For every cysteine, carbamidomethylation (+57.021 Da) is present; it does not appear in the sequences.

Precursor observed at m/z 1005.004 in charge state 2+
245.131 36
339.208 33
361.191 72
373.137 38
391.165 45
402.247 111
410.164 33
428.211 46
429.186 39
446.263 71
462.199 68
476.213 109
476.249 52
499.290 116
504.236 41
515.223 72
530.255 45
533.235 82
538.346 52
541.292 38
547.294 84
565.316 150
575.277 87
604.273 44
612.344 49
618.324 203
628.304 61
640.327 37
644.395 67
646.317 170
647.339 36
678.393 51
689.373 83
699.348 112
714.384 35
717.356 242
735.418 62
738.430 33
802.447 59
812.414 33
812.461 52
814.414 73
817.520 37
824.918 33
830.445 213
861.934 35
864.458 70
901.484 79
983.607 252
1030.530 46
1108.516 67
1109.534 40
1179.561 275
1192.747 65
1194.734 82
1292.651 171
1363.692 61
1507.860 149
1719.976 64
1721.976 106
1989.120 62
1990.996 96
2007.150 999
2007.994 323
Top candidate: AAFADGIALAEDEGLYGVAR
Conf.: firm
Monoisotopic mass: 2007.9902 Da
Protein match: 2-hydroxychromene-2-carboxylate isomerase (CCNA_01229, A0A0H3C6V0)
Location: 356-375
Species: Caulobacter vibrioides
Identified fragments:
245.131 36 ?
339.208 33 ?
361.191 72 b4
373.137 38 ?
391.165 45 int(FADG)
402.247 111 y4
410.164 33 ?
428.211 46 ?
429.186 39 ?
446.263 71 ?
462.199 68 ?
476.213 109 b5
476.249 52 ?
499.290 116 ?
504.236 41 ?
515.223 72 b6-H2O
530.255 45 ?
533.235 82 b6
538.346 52 ?
541.292 38 ?
547.294 84 ?
565.316 150 y5
575.277 87 ?
604.273 44 ?
612.344 49 ?
618.324 203 a7
628.304 61 b7-H2O
640.327 37 ?
644.395 67 ?
646.317 170 b7
647.339 36 ?
678.393 51 y6
689.373 83 ?
699.348 112 b8-H2O
714.384 35 ?
717.356 242 b8
735.418 62 y7
738.430 33 ?
802.447 59 a9
812.414 33 b9-H2O
812.461 52 ?
814.414 73 ?
817.520 37 ?
824.918 33 y16²⁺
830.445 213 b9
861.934 35 ?
864.458 70 y8
901.484 79 b10
983.607 252 ?
1030.530 46 b11
1108.516 67 y10
1109.534 40 ?
1179.561 275 y11
1192.747 65 ?
1194.734 82 ?
1292.651 171 y12
1363.692 61 y13
1507.860 149 ?
1719.976 64 ?
1721.976 106 ?
1989.120 62 ?
1990.996 96 ?
2007.150 999 ?
2007.994 323 ?

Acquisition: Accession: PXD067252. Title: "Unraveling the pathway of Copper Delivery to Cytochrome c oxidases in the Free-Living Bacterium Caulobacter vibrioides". The sample derives from Caulobacter vibrioides NA1000. Experimental condition: strain: NA1000; material: whole cells. Protease for the digest: trypsin. Acquisition was done on timsTOF Pro.